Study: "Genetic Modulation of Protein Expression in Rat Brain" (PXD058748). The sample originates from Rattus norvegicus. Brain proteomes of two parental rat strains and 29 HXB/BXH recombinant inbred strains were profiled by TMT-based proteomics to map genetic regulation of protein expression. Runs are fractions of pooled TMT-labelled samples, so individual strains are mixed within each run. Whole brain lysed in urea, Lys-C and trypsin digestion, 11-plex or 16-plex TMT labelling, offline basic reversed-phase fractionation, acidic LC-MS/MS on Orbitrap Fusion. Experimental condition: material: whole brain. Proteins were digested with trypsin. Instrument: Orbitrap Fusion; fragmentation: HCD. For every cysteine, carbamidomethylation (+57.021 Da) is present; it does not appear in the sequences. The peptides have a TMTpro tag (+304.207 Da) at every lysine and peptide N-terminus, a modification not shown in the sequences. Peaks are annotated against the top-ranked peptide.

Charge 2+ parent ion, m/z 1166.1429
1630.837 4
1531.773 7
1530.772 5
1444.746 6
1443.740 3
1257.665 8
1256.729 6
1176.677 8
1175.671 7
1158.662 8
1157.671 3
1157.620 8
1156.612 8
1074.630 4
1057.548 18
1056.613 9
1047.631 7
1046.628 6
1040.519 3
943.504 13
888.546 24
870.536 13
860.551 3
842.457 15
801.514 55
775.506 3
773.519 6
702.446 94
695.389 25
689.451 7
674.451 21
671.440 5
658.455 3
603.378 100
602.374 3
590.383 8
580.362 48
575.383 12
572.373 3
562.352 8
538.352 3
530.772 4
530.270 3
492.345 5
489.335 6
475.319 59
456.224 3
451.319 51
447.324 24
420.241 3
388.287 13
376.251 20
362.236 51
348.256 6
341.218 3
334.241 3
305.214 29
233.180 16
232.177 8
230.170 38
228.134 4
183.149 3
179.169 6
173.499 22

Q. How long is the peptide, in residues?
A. 15 amino acid residues.

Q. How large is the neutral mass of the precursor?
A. Neutral mass = 2 × (m/z − 1.00728) = 2330.271 Da.

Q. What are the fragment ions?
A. 451.319: y(1) | 580.362: y(2) | 695.389: y(3) | 842.457: y(4) | 943.504: y(5) | 1057.548: y(6) | 1156.612: y(7) | 1257.665: y(8) | 1443.740: y(9) | 1530.772: y(10) | 362.236: b(1) | 475.319: b(2) | 603.378: b(3) | 702.446: b(4) | 801.514: b(5) | 888.546: b(6) | 1074.630: b(7) | 1175.671: b(8) | 562.352: y(2)-18 | 1040.519: y(6)-17 | 870.536: b(6)-18 | 1056.613: b(7)-18 | 1157.671: b(8)-18 | 1256.729: b(9)-18 | 334.241: a(1) | 447.324: a(2) | 575.383: a(3) | 674.451: a(4) | 773.519: a(5) | 860.551: a(6) | 1046.628: a(7) | 228.134: int. QV | 341.218: int. IQV | 305.214: tag ion | 1047.631: a(7) 13C | 1157.620: y(7) 13C | 1176.677: b(8) 13C | 1531.773: y(10) 13C

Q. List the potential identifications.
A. GIQVVSWTVNTFDEK [secure]

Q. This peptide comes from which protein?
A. Glycerophosphodiester phosphodiesterase 1 (Gde1, Q9JL55), residues 293 to 307.

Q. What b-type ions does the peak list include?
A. b1, b2, b3, b4, b5, b6, b7 and b8.

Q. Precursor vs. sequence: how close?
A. Calc. m/z 1166.1456, error -2.4 ppm.

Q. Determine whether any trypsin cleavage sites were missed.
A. There are none.